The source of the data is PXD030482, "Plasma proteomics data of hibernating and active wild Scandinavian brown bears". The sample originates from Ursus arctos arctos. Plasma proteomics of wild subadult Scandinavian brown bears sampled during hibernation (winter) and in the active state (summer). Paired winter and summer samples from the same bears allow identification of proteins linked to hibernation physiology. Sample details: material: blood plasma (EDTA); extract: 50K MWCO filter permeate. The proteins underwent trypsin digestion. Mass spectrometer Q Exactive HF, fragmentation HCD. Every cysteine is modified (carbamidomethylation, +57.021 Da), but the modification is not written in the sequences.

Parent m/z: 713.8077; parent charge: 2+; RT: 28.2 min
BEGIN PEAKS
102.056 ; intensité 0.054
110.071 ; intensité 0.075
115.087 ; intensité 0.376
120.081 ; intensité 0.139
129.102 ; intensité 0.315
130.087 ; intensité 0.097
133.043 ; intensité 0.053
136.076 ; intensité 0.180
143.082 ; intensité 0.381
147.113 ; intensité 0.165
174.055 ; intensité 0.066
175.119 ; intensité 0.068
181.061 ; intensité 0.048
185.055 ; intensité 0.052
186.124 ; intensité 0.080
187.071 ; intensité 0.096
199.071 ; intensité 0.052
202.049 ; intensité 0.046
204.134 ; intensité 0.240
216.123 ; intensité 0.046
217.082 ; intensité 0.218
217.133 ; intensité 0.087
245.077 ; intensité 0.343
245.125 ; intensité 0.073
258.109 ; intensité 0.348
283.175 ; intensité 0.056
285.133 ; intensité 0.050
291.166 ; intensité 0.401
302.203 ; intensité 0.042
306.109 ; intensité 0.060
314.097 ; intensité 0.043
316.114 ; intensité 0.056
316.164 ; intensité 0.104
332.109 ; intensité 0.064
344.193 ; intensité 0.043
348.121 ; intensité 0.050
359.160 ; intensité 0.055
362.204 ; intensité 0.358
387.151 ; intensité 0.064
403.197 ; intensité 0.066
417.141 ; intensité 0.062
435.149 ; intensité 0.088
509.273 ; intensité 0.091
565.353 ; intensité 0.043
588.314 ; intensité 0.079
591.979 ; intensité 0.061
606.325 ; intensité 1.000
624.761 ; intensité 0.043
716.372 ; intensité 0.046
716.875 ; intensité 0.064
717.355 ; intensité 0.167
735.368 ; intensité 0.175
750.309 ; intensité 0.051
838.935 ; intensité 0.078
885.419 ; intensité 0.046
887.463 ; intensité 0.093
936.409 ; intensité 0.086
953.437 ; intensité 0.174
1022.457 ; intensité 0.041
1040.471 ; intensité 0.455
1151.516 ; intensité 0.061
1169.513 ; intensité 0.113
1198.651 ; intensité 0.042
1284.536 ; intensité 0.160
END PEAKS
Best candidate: AADESW[Dioxidation]EPFASGK
Assignment confidence: 0.90
Modifications: dioxidation on W6 | Error: -2.8 ppm | Share of listed intensity explained: 81% | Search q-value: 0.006 | Order not shown by the fragments: none
Annotation:
immonium E: 102.056
a2: 115.087
immonium F: 120.081
y1-H2O: 129.102
y1-NH3: 130.087
b2: 143.082
y1: 147.113
y2-H2O: 186.124
internal AD: 187.071
internal ES-H2O: 199.071
y2: 204.134
internal ES: 217.082
internal DE: 245.077
b3: 258.109
y3: 291.166
internal SW[Dioxidation]: 306.109
internal DES-H2O: 314.097
internal ADE: 316.114
internal PFA: 316.164
internal DES: 332.109
y4-H2O: 344.193
internal W[Dioxidation]E: 348.121
y4: 362.204
b4: 387.151
internal PFAS: 403.197
internal ESW[Dioxidation]-H2O: 417.141
internal ESW[Dioxidation]: 435.149
y5: 509.273
y6-H2O: 588.314
y6: 606.325
y7-H2O: 717.355
y7: 735.368
y8-NH3: 936.409
y8: 953.437
y9-H2O: 1022.457
y9: 1040.471
y10: 1169.513
y11: 1284.536